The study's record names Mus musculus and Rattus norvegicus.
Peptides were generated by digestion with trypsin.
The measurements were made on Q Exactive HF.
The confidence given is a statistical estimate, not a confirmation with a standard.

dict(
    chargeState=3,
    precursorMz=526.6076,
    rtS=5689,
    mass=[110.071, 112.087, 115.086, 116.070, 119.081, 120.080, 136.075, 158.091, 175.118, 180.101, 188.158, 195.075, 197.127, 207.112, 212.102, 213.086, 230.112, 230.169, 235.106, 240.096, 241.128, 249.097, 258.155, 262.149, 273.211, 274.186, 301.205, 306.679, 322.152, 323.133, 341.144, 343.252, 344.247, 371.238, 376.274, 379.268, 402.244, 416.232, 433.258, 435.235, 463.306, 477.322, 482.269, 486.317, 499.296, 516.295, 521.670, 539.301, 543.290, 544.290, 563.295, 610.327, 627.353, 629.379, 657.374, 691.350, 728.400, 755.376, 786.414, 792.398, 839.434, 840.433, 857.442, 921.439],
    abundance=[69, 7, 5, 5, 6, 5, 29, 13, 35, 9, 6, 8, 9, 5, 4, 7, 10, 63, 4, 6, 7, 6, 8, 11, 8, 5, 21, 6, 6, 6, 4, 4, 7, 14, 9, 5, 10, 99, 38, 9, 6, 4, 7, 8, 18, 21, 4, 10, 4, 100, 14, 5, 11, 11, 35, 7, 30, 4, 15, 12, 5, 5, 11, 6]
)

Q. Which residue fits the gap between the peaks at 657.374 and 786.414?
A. Here the gap is 129.040, a match for glutamate (E) with its residue mass of 129.043.

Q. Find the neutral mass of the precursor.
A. 1576.801 Da, which is the difference m/z − 1.00728 multiplied by 3.

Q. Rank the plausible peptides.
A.
* (tmt)-ADQIETQQLM(ox)R (99%)

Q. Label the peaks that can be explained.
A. imm. R-NH3 112.087 | y1-NH3+ 158.091 | y1+ 175.118 | int TQ-H2O 212.102 | int TQ 230.112 | intact tag 230.169 | y2-CH4SO+ 258.155 | a1+ 273.211 | b1+ 301.205 | y2+ 322.152 | y3-CH4SO+ 371.238 | b2+ 416.232 | y3+ 435.235 | y4-CH4SO+ 499.296 | a3+ 516.295 | b3+ 544.290 | y4+ 563.295 | y5-CH4SO+ 627.353 | a4+ 629.379 | b4+ 657.374 | y5+ 691.350 | y6-CH4SO+ 728.400 | b5+ 786.414 | y6+ 792.398 | y7-CH4SO+ 857.442 | y7+ 921.439

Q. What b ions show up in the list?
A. b1, b2, b3, b4 and b5.

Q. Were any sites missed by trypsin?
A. No site was missed.

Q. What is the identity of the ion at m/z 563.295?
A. m/z: 563.295 | Ion: y4+ | Description: the last 4 residues (QLMR), charge 1+

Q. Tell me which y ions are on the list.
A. y1, y2, y3, y4, y5, y6 and y7.